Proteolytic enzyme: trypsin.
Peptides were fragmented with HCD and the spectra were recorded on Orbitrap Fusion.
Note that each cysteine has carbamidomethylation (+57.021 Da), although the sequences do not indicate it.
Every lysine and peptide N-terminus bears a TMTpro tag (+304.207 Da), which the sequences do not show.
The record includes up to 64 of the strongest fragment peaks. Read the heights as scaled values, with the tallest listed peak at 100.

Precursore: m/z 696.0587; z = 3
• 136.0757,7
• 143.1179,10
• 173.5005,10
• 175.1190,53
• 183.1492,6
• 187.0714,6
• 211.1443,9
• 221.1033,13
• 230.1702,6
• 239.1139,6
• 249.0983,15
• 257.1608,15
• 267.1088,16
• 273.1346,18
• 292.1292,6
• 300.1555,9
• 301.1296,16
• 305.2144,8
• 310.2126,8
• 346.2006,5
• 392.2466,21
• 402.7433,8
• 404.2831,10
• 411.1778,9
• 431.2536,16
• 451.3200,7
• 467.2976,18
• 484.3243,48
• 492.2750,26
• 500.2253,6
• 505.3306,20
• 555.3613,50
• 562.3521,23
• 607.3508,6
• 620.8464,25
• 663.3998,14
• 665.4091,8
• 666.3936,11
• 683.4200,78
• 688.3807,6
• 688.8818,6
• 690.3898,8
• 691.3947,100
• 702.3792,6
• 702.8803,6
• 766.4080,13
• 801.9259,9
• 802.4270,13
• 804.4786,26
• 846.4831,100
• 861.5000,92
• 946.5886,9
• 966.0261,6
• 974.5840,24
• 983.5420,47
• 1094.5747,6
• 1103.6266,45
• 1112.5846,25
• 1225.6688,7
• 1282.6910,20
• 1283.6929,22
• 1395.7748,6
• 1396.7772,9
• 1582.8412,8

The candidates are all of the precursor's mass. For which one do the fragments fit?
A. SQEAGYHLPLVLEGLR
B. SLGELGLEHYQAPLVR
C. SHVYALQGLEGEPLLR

B, i.e. SLGELGLEHYQAPLVR.

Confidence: 0.99
Labelled peaks: imm(Y) 136.0757; y1 175.1190; int. PL-28 183.1492; int. GE 187.0714; int. PL 211.1443; int. EH-28 239.1139; int. EH-18 249.0983; y2-17 257.1608; int. EH 267.1088; int. HY-28 273.1346; int. YQ 292.1292; int. LGE 300.1555; int. HY 301.1296; cleaved tag 305.2144; int. PLV 310.2126; b1 392.2466; y4-17 467.2976; y4 484.3243; y8^2+ 492.2750; int. HYQA 500.2253; b2 505.3306; y5 555.3613; b3 562.3521; b9^2+ 620.8464; a4 663.3998; y6-17 666.3936; y6 683.4200; precursor-17^3+ 690.3898; b4 691.3947; b10^2+ 702.3792; b10^2+ isotope 702.8803; b11^2+ 766.4080; b12^2+ 801.9259; b12^2+ isotope 802.4270; b5 804.4786; y7 846.4831; b6 861.5000; a7 946.5886; b7 974.5840; y8 983.5420; y9-18 1094.5747; b8 1103.6266; y9 1112.5846; y10 1225.6688; y11 1282.6910; y11 isotope 1283.6929; y12 1395.7748; y12 isotope 1396.7772